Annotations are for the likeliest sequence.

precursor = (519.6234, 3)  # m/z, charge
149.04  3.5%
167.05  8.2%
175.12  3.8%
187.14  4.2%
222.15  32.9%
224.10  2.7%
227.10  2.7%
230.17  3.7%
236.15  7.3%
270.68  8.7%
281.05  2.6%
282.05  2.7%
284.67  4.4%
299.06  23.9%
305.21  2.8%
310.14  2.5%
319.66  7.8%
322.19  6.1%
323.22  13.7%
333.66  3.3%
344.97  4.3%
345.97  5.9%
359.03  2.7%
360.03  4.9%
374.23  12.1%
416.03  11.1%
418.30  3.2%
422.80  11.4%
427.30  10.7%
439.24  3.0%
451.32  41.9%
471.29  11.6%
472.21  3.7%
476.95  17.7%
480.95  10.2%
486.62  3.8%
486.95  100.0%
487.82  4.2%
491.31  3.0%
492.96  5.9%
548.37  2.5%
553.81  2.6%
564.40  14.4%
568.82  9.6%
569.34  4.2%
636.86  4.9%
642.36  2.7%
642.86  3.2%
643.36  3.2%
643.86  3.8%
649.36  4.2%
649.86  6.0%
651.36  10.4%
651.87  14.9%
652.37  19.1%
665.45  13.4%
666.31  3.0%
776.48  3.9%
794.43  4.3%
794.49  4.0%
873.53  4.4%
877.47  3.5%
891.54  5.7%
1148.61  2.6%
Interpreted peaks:
whole tag: 305.21
y1: 451.32
b2-98: 471.29
b1: 472.21
y2: 564.40
y3: 665.45
b3: 666.31
y4-18: 776.48
b5-98: 794.43
y4: 794.49
y5-18: 873.53
y5: 891.54
Suggested sequence: (tmtpro)-S(ph)PPPETIK(tmtpro) - 0.95
Monoisotopic mass: 1555.8508 Da
Cleavages seen: 6 of 7
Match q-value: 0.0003
Neutral mass: 1555.848 Da

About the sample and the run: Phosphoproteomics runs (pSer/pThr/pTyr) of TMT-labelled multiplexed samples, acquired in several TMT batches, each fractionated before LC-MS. Digested with trypsin. Ions fragmented via HCD.